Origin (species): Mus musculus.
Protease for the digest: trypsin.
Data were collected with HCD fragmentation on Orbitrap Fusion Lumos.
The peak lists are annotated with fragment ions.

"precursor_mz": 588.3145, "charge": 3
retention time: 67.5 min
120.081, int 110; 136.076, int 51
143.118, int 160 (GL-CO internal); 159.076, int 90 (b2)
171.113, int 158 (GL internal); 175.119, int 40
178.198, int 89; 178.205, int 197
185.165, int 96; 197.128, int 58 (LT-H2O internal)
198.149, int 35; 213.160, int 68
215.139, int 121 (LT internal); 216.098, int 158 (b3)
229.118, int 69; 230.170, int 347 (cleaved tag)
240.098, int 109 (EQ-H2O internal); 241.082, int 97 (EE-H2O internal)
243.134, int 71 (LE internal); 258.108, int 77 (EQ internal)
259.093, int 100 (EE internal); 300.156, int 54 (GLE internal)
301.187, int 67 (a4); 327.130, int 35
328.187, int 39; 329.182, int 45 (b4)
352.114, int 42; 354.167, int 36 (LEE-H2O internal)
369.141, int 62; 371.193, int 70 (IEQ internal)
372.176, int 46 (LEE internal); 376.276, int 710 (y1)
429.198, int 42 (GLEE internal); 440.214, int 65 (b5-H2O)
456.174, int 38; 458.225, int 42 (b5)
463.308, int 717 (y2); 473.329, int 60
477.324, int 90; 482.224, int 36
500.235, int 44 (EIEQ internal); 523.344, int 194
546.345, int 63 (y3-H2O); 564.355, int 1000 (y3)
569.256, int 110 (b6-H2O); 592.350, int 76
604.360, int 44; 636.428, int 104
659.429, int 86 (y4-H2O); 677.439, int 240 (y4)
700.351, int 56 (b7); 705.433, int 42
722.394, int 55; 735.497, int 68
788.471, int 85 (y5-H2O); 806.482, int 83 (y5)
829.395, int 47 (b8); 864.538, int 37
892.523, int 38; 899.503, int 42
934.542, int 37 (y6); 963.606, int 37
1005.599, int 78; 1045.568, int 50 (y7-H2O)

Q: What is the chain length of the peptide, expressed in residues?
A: Residues: 14.

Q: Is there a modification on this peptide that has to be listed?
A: Modified: yes (a TMT 6/10/11-plex tag on K14).

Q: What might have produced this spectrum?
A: SAGLEEIEQELTSK[TMT6plex] 99%

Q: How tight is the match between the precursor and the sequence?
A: The m/z should be 588.3139 in theory, so the error is +1.0 ppm.

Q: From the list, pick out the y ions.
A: y1, y2, y3, y4, y5 and y6.

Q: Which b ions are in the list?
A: b2, b3, b4, b5, b7 and b8.

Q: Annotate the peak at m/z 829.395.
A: The ion b8 accounts for m/z 829.395: the first 8 residues (SAGLEEIE), charge 1+.